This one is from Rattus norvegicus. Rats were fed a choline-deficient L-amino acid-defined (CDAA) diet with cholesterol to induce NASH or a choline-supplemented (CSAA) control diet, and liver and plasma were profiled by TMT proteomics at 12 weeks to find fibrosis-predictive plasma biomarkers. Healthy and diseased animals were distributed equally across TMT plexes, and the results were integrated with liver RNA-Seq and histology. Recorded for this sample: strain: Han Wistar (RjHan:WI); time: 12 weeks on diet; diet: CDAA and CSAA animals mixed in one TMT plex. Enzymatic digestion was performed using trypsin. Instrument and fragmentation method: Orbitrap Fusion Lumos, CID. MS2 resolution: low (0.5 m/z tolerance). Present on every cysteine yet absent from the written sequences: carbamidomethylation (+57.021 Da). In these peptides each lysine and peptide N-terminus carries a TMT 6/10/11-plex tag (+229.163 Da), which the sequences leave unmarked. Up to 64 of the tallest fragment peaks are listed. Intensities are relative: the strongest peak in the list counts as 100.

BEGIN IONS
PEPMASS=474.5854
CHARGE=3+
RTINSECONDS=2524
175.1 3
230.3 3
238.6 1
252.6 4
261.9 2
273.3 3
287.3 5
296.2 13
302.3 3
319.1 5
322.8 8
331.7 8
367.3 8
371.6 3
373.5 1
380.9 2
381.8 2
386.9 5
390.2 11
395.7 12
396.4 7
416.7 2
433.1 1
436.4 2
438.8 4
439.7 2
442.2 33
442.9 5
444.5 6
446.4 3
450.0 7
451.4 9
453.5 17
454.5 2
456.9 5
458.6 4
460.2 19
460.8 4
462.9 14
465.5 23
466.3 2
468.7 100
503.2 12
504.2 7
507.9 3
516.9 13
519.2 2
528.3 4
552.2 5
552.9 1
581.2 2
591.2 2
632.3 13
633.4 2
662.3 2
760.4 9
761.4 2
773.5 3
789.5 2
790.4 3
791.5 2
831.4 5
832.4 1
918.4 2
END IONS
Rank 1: HHSAQELAGSR [99%]
Modified residues: only the fixed ones
Formula: C56[13C]4H97N20[15N]O19
Monoisotopic mass: 1420.7374 Da
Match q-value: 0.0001
Protein match: Hydroxymethylglutaryl-CoA synthase, mitochondrial (Hmgcs2, P22791)
Position in protein: 396-406
Specificity: one end was not made by the enzyme
Stretches of unproven order: G9-S10
Peak assignments: 175.1 (y1), 296.2 (b3++), 319.1 (y3), 322.8 (b4-H2O++), 331.7 (b4++), 367.3 (b1), 380.9 (y7++), 390.2 (y4), 395.7 (b5++), 451.4 (b6-H2O++ or y9-NH3++), 460.2 (b6++ or y9++), 468.7 (parent-H2O+++), 503.2 (y5), 516.9 (b7++), 528.3 (y10++), 552.2 (b8++), 632.3 (y6), 633.4 (y6 M+1), 662.3 (b4), 760.4 (y7), 761.4 (y7 M+1), 790.4 (b5), 791.5 (b5 M+1), 831.4 (y8), 832.4 (y8 M+1), 918.4 (y9)